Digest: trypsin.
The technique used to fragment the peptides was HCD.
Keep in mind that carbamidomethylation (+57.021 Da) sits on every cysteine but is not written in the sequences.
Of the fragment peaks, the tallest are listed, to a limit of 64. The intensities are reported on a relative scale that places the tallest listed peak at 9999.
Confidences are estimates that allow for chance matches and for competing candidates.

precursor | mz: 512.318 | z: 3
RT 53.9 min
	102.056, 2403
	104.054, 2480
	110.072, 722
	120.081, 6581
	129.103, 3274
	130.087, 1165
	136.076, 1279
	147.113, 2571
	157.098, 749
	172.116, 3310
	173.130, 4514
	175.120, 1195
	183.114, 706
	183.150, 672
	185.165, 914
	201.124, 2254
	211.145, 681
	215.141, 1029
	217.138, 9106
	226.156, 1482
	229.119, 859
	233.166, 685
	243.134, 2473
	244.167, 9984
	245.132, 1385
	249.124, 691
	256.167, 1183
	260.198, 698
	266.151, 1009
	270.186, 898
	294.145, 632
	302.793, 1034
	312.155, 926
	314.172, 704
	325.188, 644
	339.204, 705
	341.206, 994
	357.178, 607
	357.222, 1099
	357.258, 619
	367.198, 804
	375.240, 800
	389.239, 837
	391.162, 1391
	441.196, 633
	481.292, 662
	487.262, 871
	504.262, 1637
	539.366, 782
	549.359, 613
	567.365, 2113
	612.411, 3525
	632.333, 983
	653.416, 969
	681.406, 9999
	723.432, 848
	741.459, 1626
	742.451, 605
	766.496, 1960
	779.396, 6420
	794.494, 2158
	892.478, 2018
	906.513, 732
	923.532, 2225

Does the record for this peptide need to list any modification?
No reportable modification.

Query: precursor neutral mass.
First m/z − 1.00728, then × 3: 1533.932 Da.

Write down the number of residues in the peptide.
It has 14 residues.

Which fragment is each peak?
102.056	E immonium
129.103	y1-H2O
130.087	y1-NH3
147.113	y1
173.130	a2
183.114	b2-H2O
201.124	b2
226.156	y2-H2O
244.167	y2
256.167	VGV internal
325.188	PLN internal
341.206	b6++
357.178	NIE internal
357.222	b3
389.239	b7-NH3++
481.292	RPLN internal
539.366	a5
549.359	b5-H2O
567.365	b5
612.411	y6
653.416	a6
681.406	b6
741.459	y7
766.496	a7
794.494	b7
906.513	b8-NH3
923.532	b8

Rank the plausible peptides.
TVRPLNIEVGVLPK, near certain, 99%